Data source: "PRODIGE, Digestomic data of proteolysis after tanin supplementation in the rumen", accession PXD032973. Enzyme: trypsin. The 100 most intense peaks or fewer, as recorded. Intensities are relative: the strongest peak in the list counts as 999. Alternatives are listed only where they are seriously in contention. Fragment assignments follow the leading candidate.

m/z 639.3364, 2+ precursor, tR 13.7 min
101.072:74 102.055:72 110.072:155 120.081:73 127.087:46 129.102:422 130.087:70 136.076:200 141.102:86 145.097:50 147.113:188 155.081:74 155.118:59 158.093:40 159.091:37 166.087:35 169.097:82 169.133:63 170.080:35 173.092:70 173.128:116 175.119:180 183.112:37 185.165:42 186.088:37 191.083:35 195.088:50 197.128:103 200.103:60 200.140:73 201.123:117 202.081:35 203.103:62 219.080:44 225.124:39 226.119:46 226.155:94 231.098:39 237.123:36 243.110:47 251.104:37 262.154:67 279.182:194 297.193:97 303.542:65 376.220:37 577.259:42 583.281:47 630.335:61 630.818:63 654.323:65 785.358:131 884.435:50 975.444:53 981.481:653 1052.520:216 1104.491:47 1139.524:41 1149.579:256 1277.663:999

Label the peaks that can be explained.
y1 +R: 175.119
y2 +S: 262.154
y5 +SFS: 583.281
y6 +A: 654.323
y7 +M: 785.358
y8 +V: 884.435
y9 +P: 981.481
y10 +A: 1052.520
y11 +P: 1149.579
b2 +KP: 226.155
b3 +A: 297.193
y1-NH3: 158.093
b3-H2O: 279.182
precursor-H2O(2+): 630.335
precursor-NH3(2+): 630.818
precursor: 1277.663
imm. F: 120.081

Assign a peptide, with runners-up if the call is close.
KPAPVMASFSSR
Estimated probability: 99%

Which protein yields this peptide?
Subtilisin-like serine protease (25499965, A0A072U170, Medicago truncatula), residues 512 to 523; it is shared, with other genes numbering 6.

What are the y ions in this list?
y1, y2, y5, y6, y7, y8, y9, y10 and y11.

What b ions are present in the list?
b2 and b3.